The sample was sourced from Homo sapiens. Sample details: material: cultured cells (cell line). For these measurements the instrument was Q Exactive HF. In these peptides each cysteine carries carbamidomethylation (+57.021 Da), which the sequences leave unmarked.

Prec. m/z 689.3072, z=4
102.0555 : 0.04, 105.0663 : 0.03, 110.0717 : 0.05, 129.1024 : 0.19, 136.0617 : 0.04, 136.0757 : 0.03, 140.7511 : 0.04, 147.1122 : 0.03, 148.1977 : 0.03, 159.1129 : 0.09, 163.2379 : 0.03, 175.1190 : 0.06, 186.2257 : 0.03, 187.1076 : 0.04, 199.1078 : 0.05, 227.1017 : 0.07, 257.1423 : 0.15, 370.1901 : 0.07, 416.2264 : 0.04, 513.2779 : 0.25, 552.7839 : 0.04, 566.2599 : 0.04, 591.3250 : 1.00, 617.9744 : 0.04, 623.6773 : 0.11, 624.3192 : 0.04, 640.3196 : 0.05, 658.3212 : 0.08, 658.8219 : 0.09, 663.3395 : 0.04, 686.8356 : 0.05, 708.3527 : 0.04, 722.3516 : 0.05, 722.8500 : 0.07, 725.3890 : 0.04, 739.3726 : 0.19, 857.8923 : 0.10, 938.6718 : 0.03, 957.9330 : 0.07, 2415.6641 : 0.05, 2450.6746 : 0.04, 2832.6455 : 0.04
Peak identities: no assignments
Suggested sequence: not identified